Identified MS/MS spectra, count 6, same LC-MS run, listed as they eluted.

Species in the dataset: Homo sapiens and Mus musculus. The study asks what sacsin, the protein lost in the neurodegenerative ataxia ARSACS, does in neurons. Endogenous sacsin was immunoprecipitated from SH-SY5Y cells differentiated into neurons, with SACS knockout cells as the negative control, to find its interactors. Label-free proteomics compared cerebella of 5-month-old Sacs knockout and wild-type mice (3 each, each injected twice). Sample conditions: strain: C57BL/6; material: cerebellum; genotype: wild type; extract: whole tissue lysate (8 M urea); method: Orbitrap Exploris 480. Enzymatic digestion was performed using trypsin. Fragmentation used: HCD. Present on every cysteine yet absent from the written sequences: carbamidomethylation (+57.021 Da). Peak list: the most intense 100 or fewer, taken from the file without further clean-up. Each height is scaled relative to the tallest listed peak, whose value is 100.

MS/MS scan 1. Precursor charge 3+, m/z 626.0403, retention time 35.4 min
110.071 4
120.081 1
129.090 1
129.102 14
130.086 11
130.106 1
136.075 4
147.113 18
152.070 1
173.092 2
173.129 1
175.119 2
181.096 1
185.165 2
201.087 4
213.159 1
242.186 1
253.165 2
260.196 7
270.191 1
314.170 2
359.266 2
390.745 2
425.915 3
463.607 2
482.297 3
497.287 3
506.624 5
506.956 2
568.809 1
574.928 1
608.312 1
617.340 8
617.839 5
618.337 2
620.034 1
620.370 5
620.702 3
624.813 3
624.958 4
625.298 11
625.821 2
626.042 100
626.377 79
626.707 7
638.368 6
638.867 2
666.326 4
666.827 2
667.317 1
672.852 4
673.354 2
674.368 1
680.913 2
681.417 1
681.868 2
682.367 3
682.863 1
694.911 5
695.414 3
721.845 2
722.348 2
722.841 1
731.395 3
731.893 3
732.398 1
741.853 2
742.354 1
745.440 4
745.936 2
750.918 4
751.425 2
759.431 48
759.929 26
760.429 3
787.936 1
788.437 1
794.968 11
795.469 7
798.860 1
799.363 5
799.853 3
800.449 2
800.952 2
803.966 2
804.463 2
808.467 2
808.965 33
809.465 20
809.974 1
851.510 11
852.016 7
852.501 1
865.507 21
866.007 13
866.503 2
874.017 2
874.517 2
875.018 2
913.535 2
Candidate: IRSHISIRPSQLEVLK
Confidence in the match: almost certain
Calculated monoisotopic mass: 1875.1054 Da; Precursor mass error: -3.4 ppm; Share of listed intensity explained: 75%; Bond coverage: 7 of 15; Taxon: Mus musculus
Peak assignments: immonium H (110.07); y1-H2O (129.10); y1-NH3 (130.09); y1-H2O 13C (130.11); y1 (147.11); VL-CO internal (185.17); VL internal (213.16); y2-H2O (242.19); b2-NH3 (253.17); y2 (260.20); b2 (270.19); y3 (359.27); b8²⁺ (482.30); prec-H2O³⁺ (620.03); prec-NH3³⁺ (620.37); prec-NH3³⁺ 13C (620.70); prec³⁺ (626.04); prec³⁺ 13C (626.38); prec³⁺ 13C2 (626.71); b11²⁺ (638.37); b11²⁺ 13C (638.87); b12²⁺ (694.91); b12²⁺ 13C (695.41); b13-NH3²⁺ (750.92); b13-NH3²⁺ 13C (751.43); b13²⁺ (759.43); b13²⁺ 13C (759.93); b13²⁺ 13C2 (760.43); y14-H2O²⁺ (794.97); y14-H2O²⁺ 13C (795.47); b14-NH3²⁺ (800.45); b14-NH3²⁺ 13C (800.95); y14²⁺ (803.97); y14²⁺ 13C (804.46); b14²⁺ (808.97); b14²⁺ 13C (809.47); b14²⁺ 13C2 (809.97); b15²⁺ (865.51); b15²⁺ 13C (866.01); b15²⁺ 13C2 (866.50); y8 (913.54)

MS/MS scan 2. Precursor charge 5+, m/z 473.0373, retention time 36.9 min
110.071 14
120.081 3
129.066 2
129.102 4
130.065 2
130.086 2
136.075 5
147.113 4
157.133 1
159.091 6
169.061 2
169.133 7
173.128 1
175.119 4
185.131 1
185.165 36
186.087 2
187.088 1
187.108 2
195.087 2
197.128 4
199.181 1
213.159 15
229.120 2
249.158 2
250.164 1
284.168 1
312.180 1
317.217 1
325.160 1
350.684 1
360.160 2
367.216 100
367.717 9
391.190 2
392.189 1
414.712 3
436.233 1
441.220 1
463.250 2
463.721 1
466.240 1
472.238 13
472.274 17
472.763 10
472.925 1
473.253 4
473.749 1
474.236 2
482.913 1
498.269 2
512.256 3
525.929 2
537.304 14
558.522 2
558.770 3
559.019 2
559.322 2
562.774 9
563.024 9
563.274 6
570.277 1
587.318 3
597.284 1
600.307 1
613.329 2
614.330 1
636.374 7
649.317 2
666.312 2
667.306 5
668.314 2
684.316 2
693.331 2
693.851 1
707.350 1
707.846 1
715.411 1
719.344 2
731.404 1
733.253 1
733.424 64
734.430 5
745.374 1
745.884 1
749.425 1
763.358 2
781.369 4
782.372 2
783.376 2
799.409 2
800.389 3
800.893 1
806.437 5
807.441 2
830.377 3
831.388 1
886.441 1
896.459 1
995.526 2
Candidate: LSRDQWEDRIQVWHAEHR
Confidence in the match: highly likely
Calculated monoisotopic mass: 2360.1523 Da; Precursor mass error: -0.9 ppm; Share of listed intensity explained: 7%; Bond coverage: 8 of 17; Taxon: Mus musculus
Peak assignments: immonium H (110.07); immonium W (159.09); a2 (173.13); y1 (175.12); y2 (312.18); y5²⁺ (325.16); y3 (441.22); y11³⁺ (482.91); y4 (512.26); y12³⁺ (525.93); b5 (600.31); y5 (649.32)
Another precursor seems to contribute: LVPVGYGIK [z=2] - y1 (147.11); b2 (213.16); y3 (317.22); y5 (537.30); y6 (636.37); y7 (733.42)

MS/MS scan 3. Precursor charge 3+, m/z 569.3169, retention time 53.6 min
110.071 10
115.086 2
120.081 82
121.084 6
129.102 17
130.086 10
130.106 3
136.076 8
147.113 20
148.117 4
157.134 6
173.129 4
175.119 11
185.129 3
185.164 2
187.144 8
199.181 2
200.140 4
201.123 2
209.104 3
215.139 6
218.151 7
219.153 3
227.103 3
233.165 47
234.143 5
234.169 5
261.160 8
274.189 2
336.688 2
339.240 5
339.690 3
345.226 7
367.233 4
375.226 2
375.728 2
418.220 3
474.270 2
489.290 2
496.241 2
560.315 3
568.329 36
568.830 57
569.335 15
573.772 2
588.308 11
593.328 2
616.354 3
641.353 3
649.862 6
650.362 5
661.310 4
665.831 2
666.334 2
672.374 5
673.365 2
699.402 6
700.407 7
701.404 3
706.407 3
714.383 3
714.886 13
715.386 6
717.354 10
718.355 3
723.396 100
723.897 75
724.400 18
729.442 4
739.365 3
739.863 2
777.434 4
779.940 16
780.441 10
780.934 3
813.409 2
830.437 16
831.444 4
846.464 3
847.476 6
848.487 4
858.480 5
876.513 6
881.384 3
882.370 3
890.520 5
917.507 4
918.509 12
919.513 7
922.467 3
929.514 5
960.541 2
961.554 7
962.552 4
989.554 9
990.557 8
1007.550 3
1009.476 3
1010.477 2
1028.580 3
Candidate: FIFNRVVLENEAVR
Confidence in the match: almost certain
Calculated monoisotopic mass: 1704.9311 Da; Precursor mass error: -1.3 ppm; Share of listed intensity explained: 55%; Bond coverage: 12 of 13
Peak assignments: immonium F (120.08); immonium F 13C (121.08); y1 (175.12); a2 (233.17); a2 13C (234.17); b2 (261.16); y2 (274.19); b5²⁺ (339.69); y3 (345.23); FNR internal (418.22); y4 (474.27); y5 (588.31); y11-NH3²⁺ (641.35); y11²⁺ (649.86); y11²⁺ 13C (650.36); y12-H2O²⁺ (714.38); y12-NH3²⁺ (714.89); y12-NH3²⁺ 13C (715.39); y6 (717.35); y6 13C (718.36); y12²⁺ (723.40); y12²⁺ 13C (723.90); y12²⁺ 13C2 (724.40); b6 (777.43); y13²⁺ (779.94); y13²⁺ 13C (780.44); y7-NH3 (813.41); y7 (830.44); y7 13C (831.44); b7 (876.51); y8 (929.51); y9 (1028.58)

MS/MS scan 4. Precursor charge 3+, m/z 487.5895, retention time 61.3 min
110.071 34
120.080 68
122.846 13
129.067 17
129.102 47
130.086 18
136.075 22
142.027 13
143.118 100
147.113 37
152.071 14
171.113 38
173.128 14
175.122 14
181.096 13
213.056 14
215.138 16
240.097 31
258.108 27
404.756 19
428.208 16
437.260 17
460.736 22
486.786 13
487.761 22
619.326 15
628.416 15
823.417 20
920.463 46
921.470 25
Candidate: GLEQIPGFQCLAK
Confidence in the match: almost certain
Calculated monoisotopic mass: 1459.7493 Da; Precursor mass error: -1.8 ppm; Share of listed intensity explained: 65%; Bond coverage: 6 of 12; Taxon: Mus musculus
Peak assignments: immonium F (120.08); y1-H2O (129.10); y1-NH3 (130.09); a2 (143.12); y1 (147.11); b2 (171.11); EQ-H2O internal (240.10); EQ internal (258.11); b4 (428.21); y8²⁺ (460.74); y5 (619.33); y7 (823.42); y8 (920.46); y8 13C (921.47)

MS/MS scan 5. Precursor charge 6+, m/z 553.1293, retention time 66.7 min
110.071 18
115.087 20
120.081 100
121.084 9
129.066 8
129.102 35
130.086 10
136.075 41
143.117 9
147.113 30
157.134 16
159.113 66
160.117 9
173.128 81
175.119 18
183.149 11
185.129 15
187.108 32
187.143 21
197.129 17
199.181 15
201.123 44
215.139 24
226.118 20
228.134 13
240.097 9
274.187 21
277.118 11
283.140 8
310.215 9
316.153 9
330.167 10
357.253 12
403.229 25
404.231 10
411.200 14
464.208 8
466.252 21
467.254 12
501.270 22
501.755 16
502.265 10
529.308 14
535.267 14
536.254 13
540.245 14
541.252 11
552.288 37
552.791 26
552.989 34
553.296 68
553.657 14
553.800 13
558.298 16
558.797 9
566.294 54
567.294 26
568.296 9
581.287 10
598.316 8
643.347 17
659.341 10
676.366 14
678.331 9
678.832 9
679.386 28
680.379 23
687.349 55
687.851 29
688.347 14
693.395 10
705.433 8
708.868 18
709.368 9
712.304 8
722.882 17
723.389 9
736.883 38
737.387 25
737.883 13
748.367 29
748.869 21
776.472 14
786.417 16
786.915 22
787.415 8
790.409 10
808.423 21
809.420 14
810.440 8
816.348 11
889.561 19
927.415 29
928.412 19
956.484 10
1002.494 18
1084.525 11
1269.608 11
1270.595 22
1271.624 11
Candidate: IRHVDAHATLSDGVVVQVMGLLSNSGQPERK
Confidence in the match: highly likely
Calculated monoisotopic mass: 3312.7361 Da; Precursor mass error: -1.2 ppm; Share of listed intensity explained: 23%; Bond coverage: 10 of 30
Peak assignments: immonium H (110.07); y1-H2O (129.10); y1-NH3 (130.09); y1 (147.11); b9²⁺ (501.27); y9²⁺ (501.76); y4 (529.31); y10²⁺ (558.30); y10²⁺ 13C (558.80); y12²⁺ (643.35); b13²⁺ (687.35); b13²⁺ 13C (687.85); b13²⁺ 13C2 (688.35); y13²⁺ (708.87); y13²⁺ 13C (709.37); b14²⁺ (736.88); b14²⁺ 13C (737.39); b14²⁺ 13C2 (737.88); b15²⁺ (786.42); b15²⁺ 13C (786.92); b15²⁺ 13C2 (787.42); y9 (1002.49)
Another precursor seems to contribute: SVLSGGPLPQGQEFELYEVR [z=4] - y1 (175.12); b2 (187.11); y2 (274.19); y3 (403.23); y4 (566.29); b7 (598.32); y6 (808.42); y8 (1084.53); y10 (1269.61)

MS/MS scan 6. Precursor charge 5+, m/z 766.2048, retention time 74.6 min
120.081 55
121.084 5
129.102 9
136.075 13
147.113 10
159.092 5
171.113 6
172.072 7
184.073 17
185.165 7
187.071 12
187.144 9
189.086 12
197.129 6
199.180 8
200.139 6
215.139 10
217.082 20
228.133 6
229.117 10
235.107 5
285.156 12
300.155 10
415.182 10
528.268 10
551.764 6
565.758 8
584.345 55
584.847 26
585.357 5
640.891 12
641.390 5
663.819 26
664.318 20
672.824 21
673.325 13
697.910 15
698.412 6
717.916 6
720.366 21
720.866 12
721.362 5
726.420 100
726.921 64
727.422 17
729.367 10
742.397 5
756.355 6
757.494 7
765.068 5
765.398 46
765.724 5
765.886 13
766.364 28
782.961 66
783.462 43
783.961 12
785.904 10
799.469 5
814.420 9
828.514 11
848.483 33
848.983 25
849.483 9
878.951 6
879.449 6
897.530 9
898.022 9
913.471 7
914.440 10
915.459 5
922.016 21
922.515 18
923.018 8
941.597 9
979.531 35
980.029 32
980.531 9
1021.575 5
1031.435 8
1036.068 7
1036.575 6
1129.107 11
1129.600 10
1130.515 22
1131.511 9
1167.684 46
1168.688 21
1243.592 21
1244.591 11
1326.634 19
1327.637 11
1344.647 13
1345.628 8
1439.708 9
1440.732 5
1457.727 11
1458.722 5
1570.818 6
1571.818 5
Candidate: SELNAYSHEVITILGEIDFMLGNLPELASARPAKK
Confidence in the match: almost certain
Calculated monoisotopic mass: 3825.9975 Da; Precursor mass error: -2.6 ppm; Share of listed intensity explained: 85%; Bond coverage: 20 of 34
Peak assignments: immonium F (120.08); immonium F 13C (121.08); y1-H2O (129.10); immonium Y (136.08); y1 (147.11); LG internal (171.11); GN internal (172.07); GE internal (187.07); IT-CO internal (187.14); a2 (189.09); IT-H2O internal (197.13); AK internal (200.14); IT internal (215.14); b2 (217.08); LN internal (228.13); EV internal (229.12); AY internal (235.11); LGN internal (285.16); LGE internal (300.16); GEID internal (415.18); b10²⁺ (565.76); y11²⁺ (584.35); y11²⁺ 13C (584.85); y12²⁺ (640.89); y12²⁺ 13C (641.39); b12-H2O²⁺ (663.82); b12-H2O²⁺ 13C (664.32); b12²⁺ (672.82); b12²⁺ 13C (673.33); y13²⁺ (697.91); y13²⁺ 13C (698.41); y14-NH3²⁺ (717.92); b13-H2O²⁺ (720.37); b13-H2O²⁺ 13C (720.87); b13-H2O²⁺ 13C2 (721.36); y14²⁺ (726.42); y14²⁺ 13C (726.92); y14²⁺ 13C2 (727.42); b13²⁺ (729.37); y15²⁺ (782.96); y15²⁺ 13C (783.46); y15²⁺ 13C2 (783.96); b14²⁺ (785.90); b15²⁺ (814.42); y8 (828.51); y16²⁺ (848.48); y16²⁺ 13C (848.98); y16²⁺ 13C2 (849.48); b16²⁺ (878.95); b16²⁺ 13C (879.45); y17²⁺ (922.02); y17²⁺ 13C (922.52); y17²⁺ 13C2 (923.02); y9 (941.60); y18²⁺ (979.53); y18²⁺ 13C (980.03); y18²⁺ 13C2 (980.53); b9 (1031.44); y19²⁺ (1036.07); y19²⁺ 13C (1036.58); y21²⁺ (1129.11); y21²⁺ 13C (1129.60); b10 (1130.52); b10 13C (1131.51); y11 (1167.68); y11 13C (1168.69); b11 (1243.59); b11 13C (1244.59); b12-H2O (1326.63); b12-H2O 13C (1327.64); b12 (1344.65); b13-H2O (1439.71); b13 (1457.73); b13 13C (1458.72); b14 (1570.82); b14 13C (1571.82)